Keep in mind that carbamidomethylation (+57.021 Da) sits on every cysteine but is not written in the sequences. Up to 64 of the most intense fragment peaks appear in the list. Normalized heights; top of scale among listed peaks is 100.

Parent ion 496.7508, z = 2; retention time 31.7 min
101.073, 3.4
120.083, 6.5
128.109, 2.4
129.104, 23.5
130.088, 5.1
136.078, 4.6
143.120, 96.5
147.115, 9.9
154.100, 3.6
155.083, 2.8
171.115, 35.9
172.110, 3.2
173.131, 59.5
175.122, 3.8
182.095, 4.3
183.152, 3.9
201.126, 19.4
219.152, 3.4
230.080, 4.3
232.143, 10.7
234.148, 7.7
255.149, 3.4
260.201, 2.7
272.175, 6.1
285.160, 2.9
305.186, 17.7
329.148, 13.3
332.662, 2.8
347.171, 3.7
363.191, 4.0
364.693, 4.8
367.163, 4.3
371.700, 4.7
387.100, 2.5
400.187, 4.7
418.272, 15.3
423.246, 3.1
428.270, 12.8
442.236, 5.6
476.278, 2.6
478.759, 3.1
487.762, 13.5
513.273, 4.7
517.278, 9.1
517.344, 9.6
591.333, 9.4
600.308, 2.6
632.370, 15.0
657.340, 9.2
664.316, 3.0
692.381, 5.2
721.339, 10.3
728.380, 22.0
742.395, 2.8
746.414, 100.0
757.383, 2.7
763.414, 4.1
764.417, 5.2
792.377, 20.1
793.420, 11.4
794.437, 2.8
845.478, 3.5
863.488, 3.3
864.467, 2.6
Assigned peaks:
175.122 → y1 +R
232.143 → y2 +G
347.171 → y3 +D
517.278 → y5 +GL
664.316 → y6 +M[Oxidation]
332.662 → y6^2
721.339 → y7 +G
792.377 → y8 +A
201.126 → b2 +SI
657.340 → y7-CH4SO
728.380 → y8-CH4SO
173.131 → a2
Call: SIAGM[Oxidation]GLDGR (fairly confident, 90%)
Modifications: oxidation on M5
Molecular formula: C39H69N13O15S
Monoisotopic mass: 991.4757 Da
Error: +11.4 ppm
Share of listed intensity explained: 25%
Bond coverage: 7 of 9
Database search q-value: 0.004
Precursor neutral mass: 991.487 Da
Stretches of unproven order: S1-I2, G6-L7

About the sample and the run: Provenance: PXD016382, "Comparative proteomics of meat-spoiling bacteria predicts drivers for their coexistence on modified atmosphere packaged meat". Experimental condition: material: bacterial cells; medium: meat simulation medium; time: exponential growth phase. The digest was prepared with trypsin. Precursors were fragmented using HCD; instrument: Q Exactive HF-X.